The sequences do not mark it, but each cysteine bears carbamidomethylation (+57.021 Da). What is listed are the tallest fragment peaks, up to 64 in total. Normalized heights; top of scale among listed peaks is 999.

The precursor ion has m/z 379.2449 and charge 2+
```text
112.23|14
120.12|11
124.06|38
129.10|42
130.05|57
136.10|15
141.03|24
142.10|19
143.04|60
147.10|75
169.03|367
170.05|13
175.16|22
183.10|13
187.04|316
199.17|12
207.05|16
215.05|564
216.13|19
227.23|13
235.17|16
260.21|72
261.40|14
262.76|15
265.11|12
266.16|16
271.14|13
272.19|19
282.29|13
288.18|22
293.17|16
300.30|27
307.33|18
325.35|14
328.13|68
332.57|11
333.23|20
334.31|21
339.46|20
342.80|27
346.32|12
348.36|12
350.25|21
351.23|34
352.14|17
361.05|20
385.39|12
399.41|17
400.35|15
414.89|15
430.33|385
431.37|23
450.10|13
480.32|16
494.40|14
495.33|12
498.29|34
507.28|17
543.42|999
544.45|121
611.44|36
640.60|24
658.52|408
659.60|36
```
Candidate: VDIGLIK (very strong, 98%)
PTMs: none | Calculated mass: 756.4745 Da | Error: +0.9 ppm | Bonds covered: 5 of 6 | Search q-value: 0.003 | Neutral mass: 756.475 Da
Annotation: 147.10: y1 | 260.21: y2 | 430.33: y4 | 543.42: y5 | 658.52: y6 | 215.05: b2 | 328.13: b3 | 498.29: b5 | 611.44: b6 | 129.10: y1-H2O | 130.05: y1-NH3 | 187.04: a2 | 300.30: a3 | 431.37: y4 iso1 | 544.45: y5 iso1 | 659.60: y6 iso1

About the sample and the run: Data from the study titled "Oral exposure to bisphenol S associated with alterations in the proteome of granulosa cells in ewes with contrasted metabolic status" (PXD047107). The analysed material came from Ovis aries. The study examines how chronic oral bisphenol S exposure (0 or 50 µg/kg/day) affects the granulosa cell proteome of ewes on restricted or well-fed diets, in a 2x2 design with 4 pooled biological replicates per group. Conditions of this sample: strain: Ile-de-France; material: granulosa cells from preovulatory follicles; fraction: gel band 3. Protease: trypsin. Spectra were acquired on LTQ Orbitrap Velos. MS2 resolution: low (0.5 m/z tolerance).